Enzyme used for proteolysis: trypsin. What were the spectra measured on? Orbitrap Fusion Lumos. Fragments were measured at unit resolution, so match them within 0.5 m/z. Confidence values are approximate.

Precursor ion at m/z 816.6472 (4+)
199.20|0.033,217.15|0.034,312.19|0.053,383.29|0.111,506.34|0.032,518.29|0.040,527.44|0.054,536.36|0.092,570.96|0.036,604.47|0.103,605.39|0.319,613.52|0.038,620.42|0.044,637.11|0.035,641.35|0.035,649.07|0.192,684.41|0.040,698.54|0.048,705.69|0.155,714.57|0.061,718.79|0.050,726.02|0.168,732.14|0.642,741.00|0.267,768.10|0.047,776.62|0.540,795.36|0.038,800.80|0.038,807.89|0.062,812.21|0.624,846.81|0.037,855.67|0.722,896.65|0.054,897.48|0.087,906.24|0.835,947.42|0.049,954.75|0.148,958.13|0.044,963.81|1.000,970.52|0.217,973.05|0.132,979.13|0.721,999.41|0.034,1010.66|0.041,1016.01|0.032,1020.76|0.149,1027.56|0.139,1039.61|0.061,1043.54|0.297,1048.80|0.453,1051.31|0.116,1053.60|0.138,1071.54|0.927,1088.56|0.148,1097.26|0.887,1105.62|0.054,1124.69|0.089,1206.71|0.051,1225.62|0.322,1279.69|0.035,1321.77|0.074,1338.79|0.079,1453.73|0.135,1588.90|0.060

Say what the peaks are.
963.81: y18++, 1071.54: b10, 1097.26: y21++, 906.24: y17++, 855.67: y16++, 979.13: y28+++, 732.14: y21+++, 776.62: y14++, 1048.80: y20++, 1225.62: b12, 605.39: y5, 1043.54: a10, 741.00: y13++, 970.52: b9, 649.07: y11++, 705.69: y12++, 954.75: y18-H2O++, 1053.60: b10-H2O, 1453.73: b14, 973.05: y28-H2O+++, 1051.31: y30+++, 604.47: y17+++ or b12-H2O++, 536.36: b10++, 1338.79: b13, 1039.61: y20-H2O++, 312.19: b3-H2O, 620.42: y10++, 684.41: b6, 613.52: b12++, 1279.69: y11-NH3, 506.34: y4

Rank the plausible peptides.
1) (+42.01)-ASEPTRGDNTPGLDTSAAALGHERPDVPAYR: 99%

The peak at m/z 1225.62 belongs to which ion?
Ion b12 is the peak at m/z 1225.62: the first 12 residues (ASEPTRGDNTPG), charge 1+.

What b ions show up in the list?
b6, b9, b10, b12, b13 and b14.

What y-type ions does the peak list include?
y4, y5, y10, y11, y12, y13, y14, y16, y17, y18, y20, y21, y28 and y30.

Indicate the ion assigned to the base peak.
That peak, m/z 963.81, is y18++: the last 18 residues (DTSAAALGHERPDVPAYR), charge 2+.